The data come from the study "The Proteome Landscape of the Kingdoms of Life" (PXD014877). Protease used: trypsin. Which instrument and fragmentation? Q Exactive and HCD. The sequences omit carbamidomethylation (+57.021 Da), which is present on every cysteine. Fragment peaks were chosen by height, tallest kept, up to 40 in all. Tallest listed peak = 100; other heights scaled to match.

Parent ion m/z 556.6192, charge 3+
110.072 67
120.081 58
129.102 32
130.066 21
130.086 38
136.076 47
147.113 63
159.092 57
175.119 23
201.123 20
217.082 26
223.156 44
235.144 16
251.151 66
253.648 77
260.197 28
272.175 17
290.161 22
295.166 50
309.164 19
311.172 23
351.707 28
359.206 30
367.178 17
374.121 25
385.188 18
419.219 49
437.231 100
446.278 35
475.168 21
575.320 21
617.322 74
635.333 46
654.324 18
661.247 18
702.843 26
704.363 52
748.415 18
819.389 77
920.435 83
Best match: HIWPTLTDEEWIK
Assignment confidence: 0.99
Precursor mass error: +0.2 ppm
Specificity: one end was not made by the enzyme
Residues whose order the peaks leave open: H1-I2, P4-T5
Peak annotations:
  110.072 immonium H
  129.102 y1-H2O
  130.086 y1-NH3
  147.113 y1
  159.092 immonium W
  217.082 TD internal
  223.156 a2
  251.151 b2
  260.197 y2
  309.164 b5-H2O²⁺
  367.178 WPT-H2O internal
  374.121 DEE internal
  385.188 WPT internal
  419.219 b3-H2O
  437.231 b3
  446.278 y3
  475.168 TDEE internal
  575.320 y4
  617.322 b5-H2O
  635.333 b5
  704.363 y5
  748.415 b6
  819.389 y6
  920.435 y7